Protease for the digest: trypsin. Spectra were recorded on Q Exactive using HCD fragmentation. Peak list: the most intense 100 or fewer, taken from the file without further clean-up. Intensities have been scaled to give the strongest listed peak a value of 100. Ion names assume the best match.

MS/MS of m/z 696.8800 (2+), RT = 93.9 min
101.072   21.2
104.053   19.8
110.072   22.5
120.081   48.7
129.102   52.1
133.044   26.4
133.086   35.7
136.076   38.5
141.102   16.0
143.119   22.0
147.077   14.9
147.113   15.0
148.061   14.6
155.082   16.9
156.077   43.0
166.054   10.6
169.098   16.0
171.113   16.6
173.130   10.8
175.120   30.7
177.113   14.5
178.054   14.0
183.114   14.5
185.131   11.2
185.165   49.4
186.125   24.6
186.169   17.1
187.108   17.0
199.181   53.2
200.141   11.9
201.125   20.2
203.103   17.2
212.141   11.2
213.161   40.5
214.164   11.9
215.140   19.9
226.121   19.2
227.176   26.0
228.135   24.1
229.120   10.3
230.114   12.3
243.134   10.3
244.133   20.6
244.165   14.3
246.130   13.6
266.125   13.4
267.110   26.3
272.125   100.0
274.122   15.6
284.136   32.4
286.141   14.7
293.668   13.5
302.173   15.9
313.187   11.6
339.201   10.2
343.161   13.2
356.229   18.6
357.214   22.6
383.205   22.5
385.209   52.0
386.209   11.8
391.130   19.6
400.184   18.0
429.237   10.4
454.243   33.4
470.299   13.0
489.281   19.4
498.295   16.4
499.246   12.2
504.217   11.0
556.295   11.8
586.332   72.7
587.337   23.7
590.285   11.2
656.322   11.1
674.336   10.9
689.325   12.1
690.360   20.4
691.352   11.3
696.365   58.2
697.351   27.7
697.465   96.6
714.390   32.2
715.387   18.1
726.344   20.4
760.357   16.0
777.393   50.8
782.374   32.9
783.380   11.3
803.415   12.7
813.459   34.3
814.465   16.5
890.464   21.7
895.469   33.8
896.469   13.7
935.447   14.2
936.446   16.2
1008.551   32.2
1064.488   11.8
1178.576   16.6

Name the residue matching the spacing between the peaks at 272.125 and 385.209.
Delta = 113.084; match: leucine or isoleucine (L/I) (residue mass 113.084).

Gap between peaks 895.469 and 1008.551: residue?
The observed gap, 113.082, agrees with the residue mass of leucine or isoleucine (L/I), 113.084.

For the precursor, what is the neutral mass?
Evaluating 2 × (m/z − 1.00728) gives 1391.745 Da.

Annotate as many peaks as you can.
156.077 y1
284.136 y2
383.205 y3
454.243 y4
782.374 y7
895.469 y8
1008.551 y9
272.125 b3
385.209 b4
498.295 b5
266.125 y2-H2O
267.110 y2-NH3
244.133 a3
357.214 a4
470.299 a5
343.161 IDN internal
400.184 DNVA internal
101.072 immonium Q
110.072 immonium H
386.209 b4 iso1
783.380 y7 iso1
896.469 y8 iso1

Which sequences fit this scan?
1) GDVILIDNVAVQH (high)